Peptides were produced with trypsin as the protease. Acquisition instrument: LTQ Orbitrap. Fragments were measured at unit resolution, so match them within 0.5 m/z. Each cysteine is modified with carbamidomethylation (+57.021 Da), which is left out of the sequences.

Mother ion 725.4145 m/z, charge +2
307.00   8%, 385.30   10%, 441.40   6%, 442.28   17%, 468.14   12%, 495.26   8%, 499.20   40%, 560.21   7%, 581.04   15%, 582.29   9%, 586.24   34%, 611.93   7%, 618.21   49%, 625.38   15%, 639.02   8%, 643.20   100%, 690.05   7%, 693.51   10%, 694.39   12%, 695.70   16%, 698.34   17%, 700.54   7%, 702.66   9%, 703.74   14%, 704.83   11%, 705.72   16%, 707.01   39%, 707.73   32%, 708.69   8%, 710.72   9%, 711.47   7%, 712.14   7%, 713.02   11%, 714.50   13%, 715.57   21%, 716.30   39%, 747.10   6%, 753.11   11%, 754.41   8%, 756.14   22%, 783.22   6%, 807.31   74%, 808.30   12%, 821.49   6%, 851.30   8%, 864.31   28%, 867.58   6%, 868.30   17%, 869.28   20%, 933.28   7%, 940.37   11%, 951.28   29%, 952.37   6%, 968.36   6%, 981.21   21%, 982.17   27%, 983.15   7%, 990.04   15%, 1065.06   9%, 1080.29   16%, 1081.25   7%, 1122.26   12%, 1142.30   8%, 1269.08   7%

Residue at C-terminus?
Arginine, symbol R.

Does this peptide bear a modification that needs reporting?
Yes. Reportable: a heavy SILAC label on R15.

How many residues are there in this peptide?
15 residues long.

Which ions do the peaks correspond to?
y3 at 385.30, y4 at 442.28, y5 at 499.20, b6 at 581.04, y6 at 586.24, y13(2+) at 618.21, y7 at 643.20, b7 at 694.39, parent-18(2+) at 716.30, y8 at 756.14, b8 at 807.31, b8+i at 808.30, y9-18 at 851.30, b9 at 864.31, y9 at 869.28, b10-18 at 933.28, y10 at 940.37, b10 at 951.28, b10+i at 952.37, b13 at 1122.26

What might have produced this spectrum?
DVPVVAILGSGGGFR(+6)
Estimated probability: 0.99

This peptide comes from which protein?
Cytosolic phospholipase A2 (Pla2g4a, P47713), residues 186 to 200.

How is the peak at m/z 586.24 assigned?
m/z 586.24: y6, the last 6 residues (SGGGFR), charge 1+.